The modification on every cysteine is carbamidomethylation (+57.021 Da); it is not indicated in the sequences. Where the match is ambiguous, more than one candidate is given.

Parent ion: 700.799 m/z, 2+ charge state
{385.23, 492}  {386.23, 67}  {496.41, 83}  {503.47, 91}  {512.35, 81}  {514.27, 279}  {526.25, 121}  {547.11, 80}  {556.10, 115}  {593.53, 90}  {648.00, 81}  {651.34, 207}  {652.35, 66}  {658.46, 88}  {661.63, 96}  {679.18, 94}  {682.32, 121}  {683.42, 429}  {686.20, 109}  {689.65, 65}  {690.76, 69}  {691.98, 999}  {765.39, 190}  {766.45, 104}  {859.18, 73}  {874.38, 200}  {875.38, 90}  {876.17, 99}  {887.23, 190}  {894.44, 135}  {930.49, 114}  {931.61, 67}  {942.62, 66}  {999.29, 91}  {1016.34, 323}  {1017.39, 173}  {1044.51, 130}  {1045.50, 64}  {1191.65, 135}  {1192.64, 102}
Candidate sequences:
  [Ammonia-loss]-CFSEENHEPLR (prob. 0.99)
Mods: ammonia loss on the N-terminus
Matched intensity: 54%
Neutral mass: 1399.583 Da
Assignments:
{385.23, 492}[y3]  {386.23, 67}[y3 M+1]  {496.41, 83}[unassigned]  {503.47, 91}[unassigned]  {512.35, 81}[y8^2+]  {514.27, 279}[y4]  {526.25, 121}[unassigned]  {547.11, 80}[unassigned]  {556.10, 115}[unassigned]  {593.53, 90}[unassigned]  {648.00, 81}[unassigned]  {651.34, 207}[y5]  {652.35, 66}[y5 M+1]  {658.46, 88}[unassigned]  {661.63, 96}[unassigned]  {679.18, 94}[unassigned]  {682.32, 121}[unassigned]  {683.42, 429}[unassigned]  {686.20, 109}[unassigned]  {689.65, 65}[unassigned]  {690.76, 69}[unassigned]  {691.98, 999}[parent-H2O^2+]  {765.39, 190}[y6]  {766.45, 104}[y6 M+1]  {859.18, 73}[unassigned]  {874.38, 200}[unassigned]  {875.38, 90}[unassigned]  {876.17, 99}[unassigned]  {887.23, 190}[b7]  {894.44, 135}[y7]  {930.49, 114}[unassigned]  {931.61, 67}[unassigned]  {942.62, 66}[unassigned]  {999.29, 91}[b8-NH3]  {1016.34, 323}[b8]  {1017.39, 173}[b8 M+1]  {1044.51, 130}[unassigned]  {1045.50, 64}[unassigned]  {1191.65, 135}[unassigned]  {1192.64, 102}[unassigned]

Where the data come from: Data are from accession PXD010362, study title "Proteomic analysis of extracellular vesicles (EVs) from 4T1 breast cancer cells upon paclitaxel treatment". The specimen is from Mus musculus. Sample details: strain: 4T1; material: extracellular vesicles; treatment: vehicle (cremophor); time: 72 h; medium: EV-depleted medium with 5% FBS. Spectra were acquired on LTQ Orbitrap Elite. Fragments were measured at unit resolution, so match them within 0.5 m/z.